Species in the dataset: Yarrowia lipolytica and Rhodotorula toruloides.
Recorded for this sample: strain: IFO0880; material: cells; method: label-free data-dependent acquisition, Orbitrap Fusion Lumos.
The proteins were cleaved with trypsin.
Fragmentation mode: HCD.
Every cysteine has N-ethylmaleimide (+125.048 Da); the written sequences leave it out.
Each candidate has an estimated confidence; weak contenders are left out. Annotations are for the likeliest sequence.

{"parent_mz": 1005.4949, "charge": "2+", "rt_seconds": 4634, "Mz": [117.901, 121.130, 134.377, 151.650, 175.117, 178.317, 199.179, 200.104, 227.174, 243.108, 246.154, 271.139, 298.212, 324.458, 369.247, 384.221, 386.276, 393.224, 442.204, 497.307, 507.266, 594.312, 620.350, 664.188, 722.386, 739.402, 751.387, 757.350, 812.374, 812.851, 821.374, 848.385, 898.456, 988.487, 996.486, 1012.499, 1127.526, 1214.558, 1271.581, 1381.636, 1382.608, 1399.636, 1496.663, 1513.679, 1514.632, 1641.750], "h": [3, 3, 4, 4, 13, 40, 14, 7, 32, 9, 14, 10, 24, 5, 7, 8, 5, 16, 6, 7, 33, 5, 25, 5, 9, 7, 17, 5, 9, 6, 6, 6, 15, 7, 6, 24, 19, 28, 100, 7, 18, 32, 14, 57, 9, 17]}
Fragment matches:
m/z 175.12: y1 +R
m/z 246.15: y2 +A
m/z 393.22: y3 +F
m/z 507.27: y4 +N
m/z 620.35: y5 +L
m/z 751.39: y6 +M
m/z 898.46: y7 +F
m/z 1012.50: y8 +N
m/z 1127.53: y9 +D
m/z 1214.56: y10 +S
m/z 1271.58: y11 +G
m/z 1399.64: y12 +Q
m/z 1513.68: y13 +N
m/z 757.35: y13 2+
m/z 1641.75: y14 +Q
m/z 821.37: y14 2+
m/z 227.17: b2 +LL
m/z 298.21: b3 +A
m/z 369.25: b4 +A
m/z 497.31: b5 +Q
m/z 739.40: b7 +NQ
m/z 1381.64: y12-H2O
m/z 1382.61: y12-NH3
m/z 1496.66: y13-NH3
m/z 812.37: y14-H2O 2+
m/z 812.85: y14-NH3 2+
m/z 848.39: y15-NH3 2+
m/z 722.39: b7-NH3
m/z 199.18: a2
m/z 996.49: prec-H2O 2+
m/z 200.10: internal-AQ
m/z 243.11: internal-QN
m/z 271.14: internal-AAQ
m/z 384.22: internal-LAAQ
m/z 442.20: internal-AQNQ
Shortlist:
1. LLAAQNQGSDNFMLNFAR, 0.99
Modified residues: none; Elemental formula: C87H136N26O27S; Intensity explained: 88%; Bonds covered: 16 of 17; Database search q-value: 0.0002; Stretches of unproven order: none